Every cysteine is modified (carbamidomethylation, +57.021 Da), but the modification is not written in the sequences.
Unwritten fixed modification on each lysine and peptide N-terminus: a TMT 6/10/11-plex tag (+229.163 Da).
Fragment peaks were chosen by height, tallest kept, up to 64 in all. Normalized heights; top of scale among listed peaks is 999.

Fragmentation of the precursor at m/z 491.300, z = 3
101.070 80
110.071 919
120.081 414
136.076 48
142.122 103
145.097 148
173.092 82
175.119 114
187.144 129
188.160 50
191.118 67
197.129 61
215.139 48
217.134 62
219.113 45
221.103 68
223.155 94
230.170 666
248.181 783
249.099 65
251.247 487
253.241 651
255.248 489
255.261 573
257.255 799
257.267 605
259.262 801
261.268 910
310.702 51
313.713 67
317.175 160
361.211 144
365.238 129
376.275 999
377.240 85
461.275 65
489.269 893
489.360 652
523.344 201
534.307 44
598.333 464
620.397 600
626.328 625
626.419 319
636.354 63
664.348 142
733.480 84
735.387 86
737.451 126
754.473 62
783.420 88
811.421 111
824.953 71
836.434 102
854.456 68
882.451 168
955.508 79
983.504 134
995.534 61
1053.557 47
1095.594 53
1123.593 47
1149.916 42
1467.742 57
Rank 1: MQHILPFK, probability 0.99
Explained intensity: 37%
Observed mass: 1470.878 Da
Residues the ladder does not order: none
What each peak is:
101.070	imm Q
110.071	imm H
120.081	imm F
230.170	cleaved tag
310.702	y3^2+
361.211	b1
376.275	y1
461.275	a2
489.269	b2
523.344	y2
598.333	a3
620.397	y3
626.328	b3
733.480	y4

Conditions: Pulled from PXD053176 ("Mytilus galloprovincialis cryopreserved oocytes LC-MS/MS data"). The sample under study is from Mytilus galloprovincialis. Digestion: trypsin. The instrument in this experiment was LTQ Orbitrap Elite.